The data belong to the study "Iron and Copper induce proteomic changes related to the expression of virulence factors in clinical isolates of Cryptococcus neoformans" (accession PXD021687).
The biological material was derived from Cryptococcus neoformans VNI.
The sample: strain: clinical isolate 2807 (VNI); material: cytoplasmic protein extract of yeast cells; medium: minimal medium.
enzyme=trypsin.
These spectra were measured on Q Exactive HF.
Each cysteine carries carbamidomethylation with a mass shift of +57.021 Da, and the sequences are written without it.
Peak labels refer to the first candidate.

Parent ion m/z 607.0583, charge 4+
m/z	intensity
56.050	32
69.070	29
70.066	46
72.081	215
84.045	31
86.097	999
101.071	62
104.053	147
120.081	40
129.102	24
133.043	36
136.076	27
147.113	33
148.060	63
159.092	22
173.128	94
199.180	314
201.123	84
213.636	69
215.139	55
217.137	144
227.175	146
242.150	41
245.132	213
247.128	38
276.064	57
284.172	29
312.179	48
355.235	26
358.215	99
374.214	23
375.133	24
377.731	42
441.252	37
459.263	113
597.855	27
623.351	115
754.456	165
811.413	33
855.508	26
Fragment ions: 86.097 (Imm-L/I); 199.180 (a2); 72.081 (Imm-V); 104.053 (Imm-M); 227.175 (b2); 623.351 (y5); 101.071 (Imm-Q); 276.064 (internal CD); 312.179 (y5++); 70.066 (Imm-P); 242.150 (internal LQ); 133.043 (Imm-C(cam)); 811.413 (y7); 147.113 (y1); 84.045 (Imm-E-H2O); 284.172 (y2); 355.235 (b3); 129.102 (y1-H2O); 375.133 (internal VCD)
Assignment: ILQSEEAKDIVCDIGMPLEHK
Reliability: 0.90
Theoretical neutral mass: 2424.2029 Da; Intensity explained: 63%; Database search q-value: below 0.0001; Observed mass: 2424.204 Da; Order taken from the database: S4-I14, G15-M16, P17-E19
Looks chimeric with: MLLTPVAIAAGR [z=2] - 245.132 (b2); 358.215 (b3); 374.214 (y4); 459.263 (b4); 754.456 (y8); 855.508 (y9)